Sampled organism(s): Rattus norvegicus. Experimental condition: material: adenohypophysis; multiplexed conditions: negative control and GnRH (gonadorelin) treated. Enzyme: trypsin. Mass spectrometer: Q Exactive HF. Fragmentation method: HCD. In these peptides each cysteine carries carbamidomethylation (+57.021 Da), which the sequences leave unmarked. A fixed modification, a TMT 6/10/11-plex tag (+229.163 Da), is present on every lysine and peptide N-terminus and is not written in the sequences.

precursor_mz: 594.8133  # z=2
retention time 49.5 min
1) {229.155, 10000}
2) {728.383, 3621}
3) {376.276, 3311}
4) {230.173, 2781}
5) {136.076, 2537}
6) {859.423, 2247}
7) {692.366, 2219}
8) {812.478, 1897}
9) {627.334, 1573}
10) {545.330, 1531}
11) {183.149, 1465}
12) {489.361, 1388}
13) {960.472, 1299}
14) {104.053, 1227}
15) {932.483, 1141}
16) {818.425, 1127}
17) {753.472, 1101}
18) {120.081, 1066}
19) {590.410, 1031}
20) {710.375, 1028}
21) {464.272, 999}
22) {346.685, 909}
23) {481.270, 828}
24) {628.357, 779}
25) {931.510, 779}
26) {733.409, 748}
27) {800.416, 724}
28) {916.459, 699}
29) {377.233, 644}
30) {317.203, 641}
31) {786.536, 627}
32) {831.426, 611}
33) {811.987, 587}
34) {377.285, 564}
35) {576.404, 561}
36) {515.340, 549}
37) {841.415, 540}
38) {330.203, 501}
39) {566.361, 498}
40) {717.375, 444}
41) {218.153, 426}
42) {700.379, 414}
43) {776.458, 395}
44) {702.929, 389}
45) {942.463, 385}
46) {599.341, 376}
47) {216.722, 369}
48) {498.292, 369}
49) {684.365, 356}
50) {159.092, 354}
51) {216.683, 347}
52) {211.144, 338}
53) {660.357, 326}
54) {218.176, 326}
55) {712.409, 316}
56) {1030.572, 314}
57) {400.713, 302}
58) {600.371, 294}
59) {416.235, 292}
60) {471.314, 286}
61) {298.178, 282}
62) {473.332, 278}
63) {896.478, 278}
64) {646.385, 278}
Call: SFYTMTPL
Est. probability: 99%
Mods: only the fixed ones
Taxon: Rattus norvegicus
Measured neutral mass: 1187.612 Da
Termini: one end was not made by the enzyme
Order taken from the database: P7-L8
Peak identities:
y2+ +PL	229.155
y3+ +T	330.203
b1+ +S	317.203
b2+ +F	464.272
b3+ +Y	627.334
b4+ +T	728.383
b5+ +M	859.423
b6+ +T	960.472
y2-H2O+	211.144
b4-H2O+	710.375
b5-H2O+	841.415
b6-H2O+	942.463
a3+	599.341
a5+	831.426
a6+	932.483
Imm-M	104.053
Imm-F	120.081
Imm-Y	136.076
cleaved tag	230.173